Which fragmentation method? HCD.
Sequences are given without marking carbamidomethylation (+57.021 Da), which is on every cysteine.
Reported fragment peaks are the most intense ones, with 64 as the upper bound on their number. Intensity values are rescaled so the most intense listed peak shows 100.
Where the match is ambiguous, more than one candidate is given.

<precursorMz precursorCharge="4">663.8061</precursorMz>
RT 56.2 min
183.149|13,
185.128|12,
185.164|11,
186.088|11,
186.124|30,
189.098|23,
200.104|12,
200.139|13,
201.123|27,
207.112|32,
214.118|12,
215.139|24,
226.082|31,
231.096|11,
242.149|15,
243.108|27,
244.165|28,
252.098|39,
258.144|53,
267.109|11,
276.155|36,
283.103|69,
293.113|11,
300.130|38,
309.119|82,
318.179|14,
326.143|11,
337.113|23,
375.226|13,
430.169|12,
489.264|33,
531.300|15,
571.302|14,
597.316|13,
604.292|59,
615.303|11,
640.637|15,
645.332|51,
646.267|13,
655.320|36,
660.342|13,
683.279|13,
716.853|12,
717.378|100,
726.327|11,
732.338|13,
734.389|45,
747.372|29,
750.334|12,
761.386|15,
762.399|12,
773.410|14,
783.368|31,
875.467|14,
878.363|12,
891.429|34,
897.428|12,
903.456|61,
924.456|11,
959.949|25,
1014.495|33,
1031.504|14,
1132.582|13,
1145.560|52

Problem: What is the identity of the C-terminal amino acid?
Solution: It is lysine (K).

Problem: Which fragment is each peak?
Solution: 276.155 y2, 375.226 y3, 489.264 y4, 604.292 y5, 717.378 y6, 903.456 y7, 1031.504 y8, 1145.560 y9, 891.429 y14++, 959.949 y15++, 300.130 b3, 258.144 y2-H2O, 1014.495 y8-NH3, 283.103 b3-NH3, 430.169 YEH internal

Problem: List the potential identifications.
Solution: GNQAAYEHFETMKNQWIDNVEK
Probability correct: 0.99

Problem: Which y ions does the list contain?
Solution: y2, y3, y4, y5, y6, y7, y8, y9, y14 and y15.

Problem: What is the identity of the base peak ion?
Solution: You are looking at y6 at m/z 717.378, which corresponds to the last 6 residues (IDNVEK), charge 1+.